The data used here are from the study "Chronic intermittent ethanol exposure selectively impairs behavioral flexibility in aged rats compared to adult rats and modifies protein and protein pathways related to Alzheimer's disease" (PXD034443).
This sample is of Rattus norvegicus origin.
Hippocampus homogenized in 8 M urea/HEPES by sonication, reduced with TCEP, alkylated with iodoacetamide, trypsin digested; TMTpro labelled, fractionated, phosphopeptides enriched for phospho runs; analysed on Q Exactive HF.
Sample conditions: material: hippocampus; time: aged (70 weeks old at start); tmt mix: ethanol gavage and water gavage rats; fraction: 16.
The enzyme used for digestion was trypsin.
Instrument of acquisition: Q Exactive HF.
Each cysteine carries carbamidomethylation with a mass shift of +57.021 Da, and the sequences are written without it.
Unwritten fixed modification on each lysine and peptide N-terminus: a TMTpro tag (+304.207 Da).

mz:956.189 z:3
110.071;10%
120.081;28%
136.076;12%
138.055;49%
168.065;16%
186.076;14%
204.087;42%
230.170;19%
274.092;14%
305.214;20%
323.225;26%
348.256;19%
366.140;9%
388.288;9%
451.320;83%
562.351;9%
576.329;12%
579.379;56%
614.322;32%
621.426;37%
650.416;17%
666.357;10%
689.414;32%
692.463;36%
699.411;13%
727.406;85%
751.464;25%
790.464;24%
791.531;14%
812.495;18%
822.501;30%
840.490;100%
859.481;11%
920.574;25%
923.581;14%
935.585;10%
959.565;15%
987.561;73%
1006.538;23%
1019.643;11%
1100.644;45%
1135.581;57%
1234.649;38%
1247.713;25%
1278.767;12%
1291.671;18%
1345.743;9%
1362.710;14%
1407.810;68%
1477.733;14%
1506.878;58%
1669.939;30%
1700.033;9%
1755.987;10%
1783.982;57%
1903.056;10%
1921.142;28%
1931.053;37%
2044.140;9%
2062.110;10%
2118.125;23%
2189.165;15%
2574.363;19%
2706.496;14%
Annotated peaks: {"451.320": "y1 +K", "579.379": "y2 +Q", "692.463": "y3 +L", "791.531": "y4 +V", "920.574": "y5 +E", "1019.643": "y6 +V", "576.329": "b3 +EAA", "689.414": "b4 +L", "790.464": "b5 +T", "1006.538": "b7 +SE", "1135.581": "b8 +E", "1234.649": "b9 +V", "1291.671": "b10 +G", "1362.710": "b11 +A", "1477.733": "b12 +D", "562.351": "y2-17", "859.481": "b6-18", "305.214": "whole tag"}
Matches:
* EAALTSEEVGADLEQVEVLQK [99%]
Modifications: only the fixed ones
Matched intensity: 29%
Backbone bonds with an ion: 15 of 20
Order taken from the database: E1-A3, S6-E7, L13-Q15